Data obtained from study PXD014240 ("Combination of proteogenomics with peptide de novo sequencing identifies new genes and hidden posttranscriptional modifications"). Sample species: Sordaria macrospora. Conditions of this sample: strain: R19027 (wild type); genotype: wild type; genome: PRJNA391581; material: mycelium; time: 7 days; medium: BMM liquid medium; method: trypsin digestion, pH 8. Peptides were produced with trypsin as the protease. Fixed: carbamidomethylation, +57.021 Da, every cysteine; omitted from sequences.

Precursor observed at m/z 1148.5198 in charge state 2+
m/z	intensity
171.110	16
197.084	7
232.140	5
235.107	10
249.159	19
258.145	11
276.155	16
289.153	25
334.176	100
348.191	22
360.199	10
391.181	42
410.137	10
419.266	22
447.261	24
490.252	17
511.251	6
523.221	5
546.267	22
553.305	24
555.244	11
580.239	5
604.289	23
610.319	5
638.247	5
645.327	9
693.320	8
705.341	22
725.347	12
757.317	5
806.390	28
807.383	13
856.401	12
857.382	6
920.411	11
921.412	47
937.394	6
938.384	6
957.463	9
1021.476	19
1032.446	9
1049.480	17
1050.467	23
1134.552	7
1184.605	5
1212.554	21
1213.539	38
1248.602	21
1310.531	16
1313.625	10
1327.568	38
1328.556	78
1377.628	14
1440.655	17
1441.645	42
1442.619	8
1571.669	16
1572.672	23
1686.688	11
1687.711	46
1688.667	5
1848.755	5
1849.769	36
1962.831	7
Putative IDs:
1. VAYLYDMIDYQDTTNVDEK (0.99)
Modified residues: none
Theoretical neutral mass: 2295.0253 Da
Mass error: -0.1 ppm
Explained intensity: 57%
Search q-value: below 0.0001
Protein: Thioredoxin domain-containing protein (SMACR_07435, A0A8S8ZLW2)
Taxon: Sordaria macrospora
Measured neutral mass: 2295.025 Da
Stretches of unproven order: V1-A2, E18-K19
Fragment annotation: 171.11: b2 | 235.11: internal AY | 258.15: y2-H2O | 276.16: y2 | 334.18: b3 | 348.19: internal AYL | 391.18: y3 | 410.14: internal YDM | 419.27: a4 | 447.26: b4 | 490.25: y4 | 511.25: internal AYLY | 523.22: internal LYDM | 555.24: internal YLYD | 604.29: y5 | 610.32: b5 | 705.34: y6 | 725.35: b6 | 806.39: y7 | 856.40: b7 | 921.41: y8 | 1032.45: y9-NH3 | 1049.48: y9 | 1212.55: y10 | 1310.53: y11-NH3 | 1327.57: y11 | 1440.66: y12 | 1571.67: y13 | 1572.67: y13 13C | 1686.69: y14 | 1849.77: y15 | 1962.83: y16